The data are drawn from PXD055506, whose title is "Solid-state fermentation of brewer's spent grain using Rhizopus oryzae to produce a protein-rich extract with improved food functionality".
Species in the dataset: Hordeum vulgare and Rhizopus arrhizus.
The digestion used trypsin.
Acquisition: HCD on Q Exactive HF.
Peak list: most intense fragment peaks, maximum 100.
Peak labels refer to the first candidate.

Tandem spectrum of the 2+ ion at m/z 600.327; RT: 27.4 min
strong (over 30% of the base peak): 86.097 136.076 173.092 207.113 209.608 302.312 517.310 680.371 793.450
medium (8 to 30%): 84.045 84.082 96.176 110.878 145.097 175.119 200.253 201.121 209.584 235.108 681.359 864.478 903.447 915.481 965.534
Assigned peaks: [(86.097, "imm. L/I"), (136.076, "imm. Y"), (680.371, "y6"), (793.450, "y7"), (207.113, "a2"), (173.092, "int AT"), (517.310, "y5"), (235.108, "b2"), (965.534, "y9"), (175.119, "y1"), (864.478, "y8"), (145.097, "int AT-CO")]
Peptide: YATALYTAAVR
Probability correct: 0.99
Lower-ranked matches: -
Formula: C55H86N14O16
Share of listed intensity explained: 62%
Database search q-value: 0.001
Order taken from the database: Y1-A2, T7-V10